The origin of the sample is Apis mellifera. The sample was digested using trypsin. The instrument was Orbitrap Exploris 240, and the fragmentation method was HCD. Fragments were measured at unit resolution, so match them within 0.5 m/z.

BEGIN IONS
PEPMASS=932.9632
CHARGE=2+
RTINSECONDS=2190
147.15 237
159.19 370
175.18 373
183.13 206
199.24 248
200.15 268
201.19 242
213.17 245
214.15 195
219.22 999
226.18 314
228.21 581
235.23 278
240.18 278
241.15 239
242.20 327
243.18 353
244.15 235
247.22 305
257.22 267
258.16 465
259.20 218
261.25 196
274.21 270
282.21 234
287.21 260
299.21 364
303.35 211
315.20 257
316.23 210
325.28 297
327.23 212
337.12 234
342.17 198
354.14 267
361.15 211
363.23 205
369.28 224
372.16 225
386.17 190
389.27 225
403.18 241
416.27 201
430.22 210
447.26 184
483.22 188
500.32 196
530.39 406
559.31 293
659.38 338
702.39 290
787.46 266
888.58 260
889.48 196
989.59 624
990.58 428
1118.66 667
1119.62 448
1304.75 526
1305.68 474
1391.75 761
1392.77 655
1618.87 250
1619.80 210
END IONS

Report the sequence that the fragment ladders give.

At charge 2+, a precursor m/z of 932.9632 gives a neutral mass of 1863.912 Da.

y fragments, read from the C-terminus, starting with one water and one proton (19.018):
y1 175.18: +156.16 = R
y2 303.35: +128.17 = K/Q
y3 416.27: +112.92 = L/I
y4 530.39: +114.12 = N
y5 659.38: +128.99 = E
y6 787.46: +128.08 = K/Q
y7 888.58: +101.12 = T
y8 989.59: +101.01 = T
y9 1118.66: +129.07 = E
y10 1304.75: +186.09 = W
y11 1391.75: +87.00 = S
y? 1618.87: +227.12 = a gap, perhaps A + R, or K/Q + V, or L/I + N
Going from the last y ion to the whole peptide (MH+): 246.05 = a gap, perhaps D + M, or F + V, or M(+15.99) + V

The b ions, taken from the N-terminus, build up from a proton (1.007):
b2 247.22: +246.21 = a gap, perhaps D + M, or F + V, or M(+15.99) + V
b? 361.15: +113.93 = tentatively N, or G + G

Joining the ladders at b 361.15 and y 1391.75: 113.03 = L/I

From these steps alone: [246.21][113.93]LSWETT(K/Q)ENL(K/Q)R. Each L may be isoleucine.

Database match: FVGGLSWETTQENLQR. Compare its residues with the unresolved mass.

246.21: FV, 246.137 by calculation
113.93: GG, 114.043 by calculation
Total: 1863.912 Da calculated, 1863.912 Da from the precursor.

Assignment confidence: 99%
Assigned peaks:
219.22,a2
1391.75,y11
1118.66,y9
1392.77,y11 M+1
989.59,y8
1304.75,y10
1305.68,y10 M+1
1119.62,y9 M+1
990.58,y8 M+1
530.39,y4
175.18,y1
159.19,imm. W
659.38,y5
247.22,b2
787.46,y6
888.58,y7
287.21,b3-17
1618.87,y14
303.35,y2
361.15,b4
1619.80,y14 M+1
416.27,y3